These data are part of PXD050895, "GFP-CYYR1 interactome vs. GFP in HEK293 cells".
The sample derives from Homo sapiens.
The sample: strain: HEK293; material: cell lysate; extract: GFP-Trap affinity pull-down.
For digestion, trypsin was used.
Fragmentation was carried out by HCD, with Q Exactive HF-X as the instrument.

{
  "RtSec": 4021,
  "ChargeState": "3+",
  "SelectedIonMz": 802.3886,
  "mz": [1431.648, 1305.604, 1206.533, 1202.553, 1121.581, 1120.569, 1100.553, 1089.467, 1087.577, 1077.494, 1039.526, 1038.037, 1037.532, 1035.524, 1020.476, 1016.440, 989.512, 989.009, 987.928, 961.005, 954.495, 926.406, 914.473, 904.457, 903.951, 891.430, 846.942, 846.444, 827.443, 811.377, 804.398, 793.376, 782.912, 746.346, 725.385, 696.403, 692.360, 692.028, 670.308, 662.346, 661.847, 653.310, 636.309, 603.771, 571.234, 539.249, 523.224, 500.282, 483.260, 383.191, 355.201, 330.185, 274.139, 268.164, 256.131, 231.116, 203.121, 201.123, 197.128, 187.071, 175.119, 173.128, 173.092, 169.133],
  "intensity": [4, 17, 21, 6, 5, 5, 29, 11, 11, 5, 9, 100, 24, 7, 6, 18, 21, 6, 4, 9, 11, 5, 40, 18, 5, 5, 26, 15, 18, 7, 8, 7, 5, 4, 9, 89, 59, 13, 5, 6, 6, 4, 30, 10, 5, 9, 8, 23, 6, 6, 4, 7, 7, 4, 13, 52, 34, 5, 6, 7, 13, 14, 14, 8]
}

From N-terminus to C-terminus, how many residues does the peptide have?
22 residues in total.

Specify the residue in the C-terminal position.
R, that is, arginine.

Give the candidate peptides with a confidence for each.
AAQHDLPASEGEVWSMPVPVER
ID confidence: 0.99

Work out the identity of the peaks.
y1 175.119 | int PAS 256.131 | y4-NH3 483.260 | y4 500.282 | b5 523.224 | b11(2+) 539.249 | int PASEGE 571.234 | b12(2+) 603.771 | b6 636.309 | b13(2+) 653.310 | y6 696.403 | b14(2+) 746.346 | b8 804.398 | y7 827.443 | b9 891.430 | y8 914.473 | b10 1020.476 | b11 1077.494 | y9 1100.553 | b12 1206.533 | b13 1305.604
Likely co-fragmented peptide: TATVGGAMMGSTHIYDMSTVMSR, charge 3, m/z 802.03; its peaks: b2 173.092 | b3 274.139 | y7 811.377 | y8 926.406 | y9 1089.467 | y10 1202.553